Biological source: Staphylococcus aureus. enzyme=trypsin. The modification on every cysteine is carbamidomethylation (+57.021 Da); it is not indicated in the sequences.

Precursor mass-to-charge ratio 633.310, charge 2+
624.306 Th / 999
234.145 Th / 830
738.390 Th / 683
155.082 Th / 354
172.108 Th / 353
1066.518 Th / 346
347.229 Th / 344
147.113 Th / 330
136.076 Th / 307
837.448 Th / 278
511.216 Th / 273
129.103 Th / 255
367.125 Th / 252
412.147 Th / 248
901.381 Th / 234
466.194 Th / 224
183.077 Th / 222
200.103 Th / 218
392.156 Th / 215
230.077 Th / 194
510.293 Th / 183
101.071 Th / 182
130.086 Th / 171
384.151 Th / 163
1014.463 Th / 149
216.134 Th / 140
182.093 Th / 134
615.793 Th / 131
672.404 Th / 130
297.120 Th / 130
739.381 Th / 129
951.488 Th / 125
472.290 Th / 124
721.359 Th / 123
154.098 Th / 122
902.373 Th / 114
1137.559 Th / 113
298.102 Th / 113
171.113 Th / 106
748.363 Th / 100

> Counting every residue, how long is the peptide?
11 residues in total.

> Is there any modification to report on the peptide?
No reportable modification.

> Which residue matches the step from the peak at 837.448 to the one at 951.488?
The peaks are 114.040 apart, matching asparagine (N) with residue mass 114.043.

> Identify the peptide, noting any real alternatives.
QADNVNNYLSK
Match confidence: confident

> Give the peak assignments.
624.306: precursor-H2O++; 234.145: y2; 172.108: a2; 1066.518: y9; 347.229: y3; 147.113: y1; 136.076: immonium Y; 837.448: y7; 511.216: b5-NH3; 129.103: y1-H2O; 412.147: b4-NH3; 901.381: b8-H2O; 183.077: b2-NH3; 200.103: b2; 392.156: internal NNY; 230.077: internal DN; 510.293: y4; 101.071: a1; 130.086: y1-NH3; 1014.463: b9-H2O; 216.134: y2-H2O; 182.093: b2-H2O; 297.120: b3-H2O; 951.488: y8; 721.359: y6-NH3; 902.373: b8-NH3; 1137.559: y10; 298.102: b3-NH3

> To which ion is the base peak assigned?
That peak, m/z 624.306, is precursor-H2O++: the whole peptide after loss of water.

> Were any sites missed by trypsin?
It has none.

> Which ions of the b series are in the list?
b2.

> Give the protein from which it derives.
Single-stranded DNA-binding protein (ssb_2, A0A0Z0SL74), residues 57 to 67; number of other genes with the same peptide: 5.